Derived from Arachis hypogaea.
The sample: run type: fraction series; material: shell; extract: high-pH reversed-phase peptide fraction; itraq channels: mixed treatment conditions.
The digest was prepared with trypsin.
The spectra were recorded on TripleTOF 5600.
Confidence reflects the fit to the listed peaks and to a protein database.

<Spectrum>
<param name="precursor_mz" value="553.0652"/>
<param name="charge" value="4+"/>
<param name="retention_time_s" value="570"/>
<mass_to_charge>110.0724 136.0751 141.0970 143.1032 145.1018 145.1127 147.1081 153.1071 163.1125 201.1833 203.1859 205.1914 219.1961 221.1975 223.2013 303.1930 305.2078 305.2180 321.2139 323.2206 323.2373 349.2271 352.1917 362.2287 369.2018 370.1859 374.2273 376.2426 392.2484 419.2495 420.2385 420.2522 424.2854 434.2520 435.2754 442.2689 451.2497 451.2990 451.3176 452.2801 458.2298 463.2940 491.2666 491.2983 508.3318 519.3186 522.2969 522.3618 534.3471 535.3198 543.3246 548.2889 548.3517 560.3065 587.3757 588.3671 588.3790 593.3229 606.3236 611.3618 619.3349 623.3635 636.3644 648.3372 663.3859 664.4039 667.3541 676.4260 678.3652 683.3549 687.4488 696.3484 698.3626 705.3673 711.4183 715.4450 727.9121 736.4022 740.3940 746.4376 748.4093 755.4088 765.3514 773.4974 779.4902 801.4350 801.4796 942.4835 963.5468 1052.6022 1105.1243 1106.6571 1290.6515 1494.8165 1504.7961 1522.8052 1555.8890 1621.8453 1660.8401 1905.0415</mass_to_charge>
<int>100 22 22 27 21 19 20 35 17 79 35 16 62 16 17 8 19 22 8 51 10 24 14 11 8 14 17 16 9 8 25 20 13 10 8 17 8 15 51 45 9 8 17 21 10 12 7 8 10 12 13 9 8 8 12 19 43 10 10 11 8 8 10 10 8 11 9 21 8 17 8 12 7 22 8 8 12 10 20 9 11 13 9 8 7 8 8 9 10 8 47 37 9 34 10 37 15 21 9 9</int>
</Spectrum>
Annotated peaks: [(110.07, "immonium H"), (392.25, "y4-NH3 2+"), (424.29, "a1"), (451.30, "y5 2+"), (451.32, "y1"), (452.28, "b1"), (491.30, "y6-NH3 2+"), (535.32, "b2-H2O"), (588.38, "y2"), (606.32, "b8 2+"), (636.36, "b3-H2O"), (687.45, "y3"), (705.37, "b10 2+"), (727.91, "y10 2+"), (1105.12, "precursor 2+"), (1290.65, "b9-H2O"), (1494.82, "a11"), (1504.80, "b11-H2O"), (1522.81, "b11"), (1555.89, "y11")]
Ranked matches:
1. [iTRAQ8plex]-FTTTEGNRPTIVHK[iTRAQ8plex] | 0.99
Modifications: an iTRAQ 8-plex tag on the N-terminus and an iTRAQ 8-plex tag on K14; Molecular formula: C84[13C]14H161N27[15N]2O28; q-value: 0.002; Precursor neutral mass: 2208.232 Da; Order taken from the database: E5-R8